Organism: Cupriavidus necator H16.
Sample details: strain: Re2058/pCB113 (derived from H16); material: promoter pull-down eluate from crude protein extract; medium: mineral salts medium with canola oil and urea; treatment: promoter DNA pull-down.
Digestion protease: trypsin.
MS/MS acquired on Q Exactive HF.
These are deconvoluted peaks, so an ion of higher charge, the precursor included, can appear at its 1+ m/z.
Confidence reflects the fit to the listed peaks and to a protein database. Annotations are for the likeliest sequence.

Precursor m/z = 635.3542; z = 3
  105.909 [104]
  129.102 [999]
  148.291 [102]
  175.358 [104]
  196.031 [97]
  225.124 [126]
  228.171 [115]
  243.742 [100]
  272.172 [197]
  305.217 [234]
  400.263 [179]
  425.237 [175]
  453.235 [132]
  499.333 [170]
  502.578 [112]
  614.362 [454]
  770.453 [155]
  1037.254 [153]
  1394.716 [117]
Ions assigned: y2 +PR at 272.17, y3 +K at 400.26, y4 +V at 499.33, y5 +D at 614.36, y7 +GV at 770.45, b2 +[Gln->pyro-Glu]-QL at 225.12, b4 +DI at 453.24, a4 at 425.24
Peptide: [Gln->pyro-Glu]-QLDIVKPEDLGVDVKPR
Match confidence: 0.90
Modifications: cyclisation to pyroglutamate on the N-terminus
Theoretical neutral mass: 1903.0415 Da
Intensity explained: 42%
Backbone bonds with an ion: 7 of 16